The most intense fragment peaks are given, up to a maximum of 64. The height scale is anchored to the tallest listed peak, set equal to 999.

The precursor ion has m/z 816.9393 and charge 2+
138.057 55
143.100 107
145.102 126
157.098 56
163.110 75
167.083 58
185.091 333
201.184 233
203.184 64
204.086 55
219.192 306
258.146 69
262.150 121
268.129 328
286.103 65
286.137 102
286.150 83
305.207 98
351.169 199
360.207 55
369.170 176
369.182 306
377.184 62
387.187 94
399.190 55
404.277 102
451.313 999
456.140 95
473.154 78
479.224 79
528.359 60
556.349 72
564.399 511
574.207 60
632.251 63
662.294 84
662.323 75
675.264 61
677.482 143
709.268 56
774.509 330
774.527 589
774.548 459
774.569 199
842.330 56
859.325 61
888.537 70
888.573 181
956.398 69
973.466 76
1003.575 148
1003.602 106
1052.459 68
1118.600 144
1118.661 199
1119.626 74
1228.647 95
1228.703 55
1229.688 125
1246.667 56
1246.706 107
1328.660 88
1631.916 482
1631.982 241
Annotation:
| m/z | ion |
|---|---|
| 451.313 | y_1 |
| 564.399 | y_2 |
| 774.548 | y_4 |
| 185.091 | b_2 |
| 268.129 | b_3-H2O |
| 369.182 | b_4-H2O |
| 888.573 | y_5 |
| 677.482 | y_3 |
| 1229.688 | y_8-NH3 |
| 1246.706 | y_8 |
| 1003.602 | y_6 |
| 286.137 | b_3 |
| 387.187 | b_4 |
| 258.146 | a_3 |
| 956.398 | b_9 |
| 1052.459 | b_10-NH3 |
| 859.325 | b_8 |
| 167.083 | b_2-H2O |
| 842.330 | b_8-NH3 |
| 157.098 | a_2 |
| 1228.703 | y_8-H2O |
First choice: [Acetyl]-AATTQDDNPLLK[iTRAQ8plex], probability 99%
Precursor mass error: -2.0 ppm
Bonds covered: 9 of 11
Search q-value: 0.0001
Stretches of unproven order: A1-A2, Q5-D6

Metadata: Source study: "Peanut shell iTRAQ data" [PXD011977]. Source organism: Arachis hypogaea. Sample details: run type: fraction series; material: shell; extract: high-pH reversed-phase peptide fraction; itraq channels: mixed treatment conditions. Peptides were produced with trypsin as the protease. Mass spectrometer: TripleTOF 5600.